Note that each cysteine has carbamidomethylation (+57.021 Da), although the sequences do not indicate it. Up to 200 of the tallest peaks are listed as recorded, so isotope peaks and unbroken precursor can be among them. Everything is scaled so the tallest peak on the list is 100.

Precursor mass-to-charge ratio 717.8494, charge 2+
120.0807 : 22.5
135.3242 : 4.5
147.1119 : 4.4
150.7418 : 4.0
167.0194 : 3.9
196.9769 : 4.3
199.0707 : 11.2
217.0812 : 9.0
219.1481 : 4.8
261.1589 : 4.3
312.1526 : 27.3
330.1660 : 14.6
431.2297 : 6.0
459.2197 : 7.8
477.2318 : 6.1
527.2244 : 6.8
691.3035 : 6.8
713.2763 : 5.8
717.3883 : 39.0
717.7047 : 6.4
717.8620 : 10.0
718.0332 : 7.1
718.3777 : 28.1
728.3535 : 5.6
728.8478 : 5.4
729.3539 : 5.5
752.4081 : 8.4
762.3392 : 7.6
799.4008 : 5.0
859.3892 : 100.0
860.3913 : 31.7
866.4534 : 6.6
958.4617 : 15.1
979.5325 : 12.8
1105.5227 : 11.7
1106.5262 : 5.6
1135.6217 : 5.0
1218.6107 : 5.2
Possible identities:
* ESIFVPAGWDGEK (prob. 99%)
Chemical formula: C66H95N15O21; Calculated monoisotopic mass: 1433.6827 Da; Matched intensity: 63%; Bond coverage: 7 of 12; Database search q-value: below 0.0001; Source protein: Dynein light intermediate chain (dli-1, G5ED34); Protein positions: 304-316; Species: Caenorhabditis elegans; Precursor neutral mass: 1433.684 Da; Order not fixed by the main ion series: E1-S2, G8-E12
Peak assignments: imm. F = 120.0807; y1 = 147.1119; b2-H2O = 199.0707; b2 = 217.0812; internal-IF = 261.1589; b3-H2O = 312.1526; b3 = 330.1660; b4-H2O = 459.2197; b4 = 477.2318; internal-PAGWD = 527.2244; y6 = 691.3035; y7 = 762.3392; y8 = 859.3892; y8 M+1 = 860.3913; y9 = 958.4617; y10 = 1105.5227; y10 M+1 = 1106.5262; y11 = 1218.6107

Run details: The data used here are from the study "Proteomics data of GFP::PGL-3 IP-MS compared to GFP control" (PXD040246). This sample is of Caenorhabditis elegans origin. Sample details: material: embryos; treatment: heat stress (26 °C); extract: GFP-Trap immunoprecipitation. Protease: trypsin. Mass spectrometer Orbitrap Exploris 480, fragmentation HCD.